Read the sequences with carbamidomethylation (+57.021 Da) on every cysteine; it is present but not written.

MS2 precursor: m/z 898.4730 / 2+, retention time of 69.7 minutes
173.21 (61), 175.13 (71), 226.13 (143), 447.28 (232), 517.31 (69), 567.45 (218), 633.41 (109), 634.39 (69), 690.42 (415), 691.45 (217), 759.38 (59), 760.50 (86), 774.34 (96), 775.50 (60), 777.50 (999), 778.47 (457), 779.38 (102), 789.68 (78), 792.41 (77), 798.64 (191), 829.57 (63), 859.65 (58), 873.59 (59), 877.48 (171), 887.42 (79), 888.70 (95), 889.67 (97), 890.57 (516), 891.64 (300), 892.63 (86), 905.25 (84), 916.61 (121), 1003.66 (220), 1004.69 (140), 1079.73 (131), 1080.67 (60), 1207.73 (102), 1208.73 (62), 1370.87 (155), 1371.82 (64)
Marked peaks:
- 175.13: y1
- 567.45: y5
- 829.57: y7
- 916.61: y8
- 1079.73: y9
- 1207.73: y10
- 1370.87: y11
- 798.64: y13++
- 789.68: y13-H2O++
- 173.21: a2
- 889.67: p-H2O++
- 1080.67: y9 isotope
- 1208.73: y10 isotope
- 1371.82: y11 isotope
Hits:
#1 TVPQYQYSYVPVVPR	0.90
Mods: none | Theoretical neutral mass: 1794.9305 Da | Error: +0.5 ppm | Matched intensity: 23% | Bonds covered: 8 of 14 | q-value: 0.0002 | Protein match: Uncharacterized protein (TGME49_306190, A0A125YVN5) | Taxon: Toxoplasma gondii | Residues the ladder does not order: T1-V2, P3-Q4, Y9-V10, P11-P14

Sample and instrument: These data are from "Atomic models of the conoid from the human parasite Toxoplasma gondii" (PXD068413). This sample is of Toxoplasma gondii origin. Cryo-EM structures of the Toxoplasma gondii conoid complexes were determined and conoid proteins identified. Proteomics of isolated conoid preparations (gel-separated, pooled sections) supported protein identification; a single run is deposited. Proteins were subjected to digestion with trypsin. Which instrument? Orbitrap Eclipse. MS2 resolution: low (0.5 m/z tolerance).